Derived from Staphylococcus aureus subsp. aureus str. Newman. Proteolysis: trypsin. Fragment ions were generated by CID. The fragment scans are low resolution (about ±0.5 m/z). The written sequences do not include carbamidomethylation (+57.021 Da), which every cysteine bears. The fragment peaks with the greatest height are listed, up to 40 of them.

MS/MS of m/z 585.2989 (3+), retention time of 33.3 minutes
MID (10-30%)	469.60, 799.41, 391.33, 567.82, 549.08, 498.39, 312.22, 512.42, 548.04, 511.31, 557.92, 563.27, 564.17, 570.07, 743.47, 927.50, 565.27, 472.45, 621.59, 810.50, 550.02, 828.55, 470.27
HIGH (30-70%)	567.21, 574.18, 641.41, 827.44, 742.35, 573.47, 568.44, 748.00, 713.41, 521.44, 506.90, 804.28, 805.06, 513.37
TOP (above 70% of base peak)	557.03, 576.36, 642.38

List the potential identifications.
RQIDGATGQNAMNHIK
Confidence in the match: 99%

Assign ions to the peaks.
557.03 [b11(2+)]; 642.38 [y5]; 641.41 [b6]; 827.44 [y7]; 742.35 [b7]; 748.00 [b14(2+)]; 713.41 [y6]; 521.44 [b10(2+)]; 506.90 [y9(2+)]; 804.28 [b15(2+)]; 513.37 [b4]; 799.41 [b8 or y15(2+)]; 391.33 [b8-18(2+)]; 512.42 [b10-18(2+)]; 511.31 [y4]; 743.47 [b7 iso1]; 927.50 [b9]; 621.59 [y12(2+)]; 810.50 [y7-17]; 828.55 [y7 iso1]

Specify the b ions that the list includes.
b4, b6, b7, b9, b10, b11, b14 and b15.

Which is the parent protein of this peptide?
Dihydrolipoyllysine-residue acetyltransferase component of pyruvate dehydrogenase complex (pdhC, Q59821), residues 402 to 417; it is shared, with other genes numbering 1.

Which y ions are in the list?
y4, y5, y6, y7, y9 and y12.

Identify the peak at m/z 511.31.
m/z 511.31 is labelled y4, which refers to the last 4 residues (NHIK), charge 1+.